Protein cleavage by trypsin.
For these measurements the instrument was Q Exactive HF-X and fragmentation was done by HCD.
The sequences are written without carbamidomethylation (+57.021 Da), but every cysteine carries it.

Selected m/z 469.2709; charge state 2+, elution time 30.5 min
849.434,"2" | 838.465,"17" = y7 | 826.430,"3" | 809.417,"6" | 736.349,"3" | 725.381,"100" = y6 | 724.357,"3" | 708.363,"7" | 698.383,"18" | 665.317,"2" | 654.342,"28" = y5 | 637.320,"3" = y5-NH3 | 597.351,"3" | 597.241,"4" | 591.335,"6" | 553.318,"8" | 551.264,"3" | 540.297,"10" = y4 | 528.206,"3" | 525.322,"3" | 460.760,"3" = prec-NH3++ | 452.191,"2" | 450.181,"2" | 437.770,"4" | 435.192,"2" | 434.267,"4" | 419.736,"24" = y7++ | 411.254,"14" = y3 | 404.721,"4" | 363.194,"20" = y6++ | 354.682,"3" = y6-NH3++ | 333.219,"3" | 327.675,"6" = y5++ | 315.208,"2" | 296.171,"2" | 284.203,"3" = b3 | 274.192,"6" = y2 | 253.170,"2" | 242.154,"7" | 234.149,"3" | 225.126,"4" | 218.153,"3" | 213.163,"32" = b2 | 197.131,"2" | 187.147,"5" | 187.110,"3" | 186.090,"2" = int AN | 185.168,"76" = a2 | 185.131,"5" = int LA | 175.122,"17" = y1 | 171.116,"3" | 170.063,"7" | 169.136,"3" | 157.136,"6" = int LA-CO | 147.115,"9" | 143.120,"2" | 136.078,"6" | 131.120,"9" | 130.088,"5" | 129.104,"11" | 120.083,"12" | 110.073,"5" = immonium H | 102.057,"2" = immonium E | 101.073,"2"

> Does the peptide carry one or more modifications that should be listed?
No.

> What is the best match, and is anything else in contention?
VLANEHVR
Conf.: confident, 99%
Close rivals: none found

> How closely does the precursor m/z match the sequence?
Since the calculated m/z is 469.2643, the error works out to +14.0 ppm.

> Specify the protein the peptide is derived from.
Peptide ABC transporter substrate-binding protein (oppA, A0A1D2KMJ9, Brochothrix thermosphacta), residues 312 to 319.